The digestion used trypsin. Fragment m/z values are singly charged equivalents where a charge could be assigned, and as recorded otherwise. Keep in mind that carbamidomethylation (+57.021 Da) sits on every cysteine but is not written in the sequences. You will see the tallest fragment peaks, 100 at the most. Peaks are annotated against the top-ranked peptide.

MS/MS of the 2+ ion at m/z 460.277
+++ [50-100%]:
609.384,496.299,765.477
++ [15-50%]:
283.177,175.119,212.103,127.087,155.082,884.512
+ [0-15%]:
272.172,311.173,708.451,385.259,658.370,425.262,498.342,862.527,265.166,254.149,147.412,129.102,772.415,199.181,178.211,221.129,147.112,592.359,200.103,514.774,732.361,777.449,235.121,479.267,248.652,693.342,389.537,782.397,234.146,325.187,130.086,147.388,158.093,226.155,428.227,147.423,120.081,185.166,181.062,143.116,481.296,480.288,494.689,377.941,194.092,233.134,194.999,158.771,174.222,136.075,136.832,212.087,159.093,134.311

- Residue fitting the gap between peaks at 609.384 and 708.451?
  The residue mass of valine (V) is 99.068, which matches the gap of 99.067.

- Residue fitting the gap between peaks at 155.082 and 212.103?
  The two peaks differ by 57.021; this matches glycine (G), residue mass 57.021.

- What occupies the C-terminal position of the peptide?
  R, that is, arginine.

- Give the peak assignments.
  175.119 [y1 +R], 425.262 [y3 +LH], 496.299 [y4 +A], 248.652 [y4(2+)], 609.384 [y5 +L], 708.451 [y6 +V], 765.477 [y7 +G], 862.527 [y8 +P], 155.082 [b2 +GP], 212.103 [b3 +G], 311.173 [b4 +V], 158.093 [y1-NH3], 592.359 [y5-NH3], 194.092 [b3-H2O], 127.087 [a2], 283.177 [a4], 254.149 [internal PGV]

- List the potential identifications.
  * GPGVLALHR (99%)

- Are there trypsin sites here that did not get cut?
  None present.

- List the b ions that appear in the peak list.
  b2, b3 and b4.

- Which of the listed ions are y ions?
  y1, y3, y4, y5, y6, y7 and y8.